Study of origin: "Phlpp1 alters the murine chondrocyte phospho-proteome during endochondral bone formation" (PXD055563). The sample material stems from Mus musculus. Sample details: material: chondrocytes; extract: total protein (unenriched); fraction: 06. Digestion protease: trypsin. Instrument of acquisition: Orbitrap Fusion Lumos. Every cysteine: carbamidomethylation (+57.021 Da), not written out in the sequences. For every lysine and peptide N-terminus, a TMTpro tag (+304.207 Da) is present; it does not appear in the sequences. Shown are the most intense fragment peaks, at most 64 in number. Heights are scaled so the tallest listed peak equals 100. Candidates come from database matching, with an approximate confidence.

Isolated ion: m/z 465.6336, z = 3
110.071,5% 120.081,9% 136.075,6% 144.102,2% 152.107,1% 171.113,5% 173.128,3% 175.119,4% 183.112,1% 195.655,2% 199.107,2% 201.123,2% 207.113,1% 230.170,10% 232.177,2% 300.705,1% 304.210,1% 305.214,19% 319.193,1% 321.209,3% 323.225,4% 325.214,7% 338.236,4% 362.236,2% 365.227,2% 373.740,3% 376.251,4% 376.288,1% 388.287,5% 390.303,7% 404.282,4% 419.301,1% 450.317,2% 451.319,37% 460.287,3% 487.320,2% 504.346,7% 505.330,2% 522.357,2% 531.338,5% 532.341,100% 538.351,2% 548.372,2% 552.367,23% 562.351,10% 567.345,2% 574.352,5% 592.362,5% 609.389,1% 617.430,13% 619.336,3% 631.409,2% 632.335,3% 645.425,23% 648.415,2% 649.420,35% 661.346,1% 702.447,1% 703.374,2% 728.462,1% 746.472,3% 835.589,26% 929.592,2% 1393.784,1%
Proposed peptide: LNITPTK
Match probability: 0.95
Also possible: none found
PTMs: only the fixed ones; Matched intensity: 63%; Bond coverage: 5 of 6; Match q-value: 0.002; Organism: Mus musculus
Explained peaks:
110.071,5% [?] 120.081,9% [?] 136.075,6% [?] 144.102,2% [?] 152.107,1% [?] 171.113,5% [internal TP-CO] 173.128,3% [?] 175.119,4% [?] 183.112,1% [?] 195.655,2% [?] 199.107,2% [internal TP] 201.123,2% [?] 207.113,1% [?] 230.170,10% [?] 232.177,2% [?] 300.705,1% [?] 304.210,1% [?] 305.214,19% [tag ion] 319.193,1% [?] 321.209,3% [?] 323.225,4% [?] 325.214,7% [y3^2] 338.236,4% [?] 362.236,2% [?] 365.227,2% [?] 373.740,3% [?] 376.251,4% [?] 376.288,1% [?] 388.287,5% [?] 390.303,7% [a1] 404.282,4% [?] 419.301,1% [?] 450.317,2% [?] 451.319,37% [y1] 460.287,3% [?] 487.320,2% [?] 504.346,7% [a2] 505.330,2% [?] 522.357,2% [?] 531.338,5% [?] 532.341,100% [b2] 538.351,2% [?] 548.372,2% [?] 552.367,23% [y2] 562.351,10% [?] 567.345,2% [?] 574.352,5% [?] 592.362,5% [?] 609.389,1% [?] 617.430,13% [a3] 619.336,3% [?] 631.409,2% [y3-H2O] 632.335,3% [?] 645.425,23% [b3] 648.415,2% [?] 649.420,35% [y3] 661.346,1% [?] 702.447,1% [?] 703.374,2% [?] 728.462,1% [b4-H2O] 746.472,3% [b4] 835.589,26% [?] 929.592,2% [?] 1393.784,1% [?]